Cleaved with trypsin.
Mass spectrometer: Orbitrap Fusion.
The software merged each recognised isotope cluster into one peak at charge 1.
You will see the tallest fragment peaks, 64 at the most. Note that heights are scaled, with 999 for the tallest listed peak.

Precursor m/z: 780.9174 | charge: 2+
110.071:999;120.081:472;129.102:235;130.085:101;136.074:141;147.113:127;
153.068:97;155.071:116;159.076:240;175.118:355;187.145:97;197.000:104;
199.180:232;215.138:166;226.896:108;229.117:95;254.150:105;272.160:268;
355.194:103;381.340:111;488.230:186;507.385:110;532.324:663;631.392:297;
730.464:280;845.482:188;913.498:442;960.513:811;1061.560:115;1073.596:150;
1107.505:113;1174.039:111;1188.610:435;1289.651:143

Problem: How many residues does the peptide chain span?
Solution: Length: 14 residues.

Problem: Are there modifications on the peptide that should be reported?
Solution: No, none.

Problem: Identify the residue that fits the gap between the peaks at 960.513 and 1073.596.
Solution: The gap comes to 113.083. The residue that fits is leucine or isoleucine (L/I), residue mass 113.084.

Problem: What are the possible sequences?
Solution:
* TGLTDIDDVVPFIR: secure

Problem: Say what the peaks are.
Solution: Imm-F (120.081); b2 (159.076); y1 (175.118); internal LT-28 (187.145); internal LT (215.138); internal DI (229.117); b3-18 (254.150); b3 (272.160); b4-18 (355.194); b5 (488.230); y4 (532.324); y5 (631.392); y6 (730.464); y7 (845.482); y8 (960.513); y9 (1073.596); y10 (1188.610)

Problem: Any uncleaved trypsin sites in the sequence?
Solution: No site was missed.

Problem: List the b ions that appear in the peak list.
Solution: b2, b3 and b5.